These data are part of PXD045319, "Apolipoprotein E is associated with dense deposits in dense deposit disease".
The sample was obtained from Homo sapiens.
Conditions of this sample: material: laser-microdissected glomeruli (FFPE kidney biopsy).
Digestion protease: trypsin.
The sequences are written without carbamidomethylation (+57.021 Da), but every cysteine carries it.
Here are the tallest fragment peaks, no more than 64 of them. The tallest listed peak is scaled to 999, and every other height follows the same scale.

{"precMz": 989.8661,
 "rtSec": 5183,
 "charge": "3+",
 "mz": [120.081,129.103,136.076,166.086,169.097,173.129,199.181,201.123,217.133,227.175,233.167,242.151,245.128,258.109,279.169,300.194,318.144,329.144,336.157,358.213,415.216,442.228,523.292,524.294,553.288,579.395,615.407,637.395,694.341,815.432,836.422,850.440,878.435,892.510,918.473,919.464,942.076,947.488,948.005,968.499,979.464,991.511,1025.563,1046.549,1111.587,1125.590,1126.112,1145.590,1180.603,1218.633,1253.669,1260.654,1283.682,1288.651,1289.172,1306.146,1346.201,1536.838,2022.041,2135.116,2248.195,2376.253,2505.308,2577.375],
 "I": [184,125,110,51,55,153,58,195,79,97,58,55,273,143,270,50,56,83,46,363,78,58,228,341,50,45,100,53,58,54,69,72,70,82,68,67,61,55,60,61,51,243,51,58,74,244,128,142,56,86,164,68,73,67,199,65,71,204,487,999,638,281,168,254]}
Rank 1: SIVDYKPNLDLLEQQHQLIQEALIF (confidence 99%)
Modified residues: none
Elemental formula: C136H215N33O41
Theoretical neutral mass: 2966.5753 Da
Explained intensity: 49%
Bond coverage: 13 of 24
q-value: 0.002
Species: Homo sapiens
Cleavage: one end was not made by the enzyme
Order not shown by the fragments: S1-I2, Y5-D10, L11-H16
Ions assigned: 166.09 -> y(1), 279.17 -> y(2), 201.12 -> b(2), 300.19 -> b(3), 415.22 -> b(4), 1145.59 -> b(10), 947.49 -> b(16)²⁺, 2022.04 -> b(17), 2135.12 -> b(18), 2248.20 -> b(19), 2376.25 -> b(20), 2505.31 -> b(21), 1288.65 -> b(22)²⁺, 173.13 -> a(2), 199.18 -> internal-LL-CO, 227.18 -> internal-LL, 242.15 -> internal-QL, 258.11 -> internal-EQ, 329.14 -> internal-QEA, 442.23 -> internal-IQEA, 120.08 -> imm. F, 136.08 -> imm. Y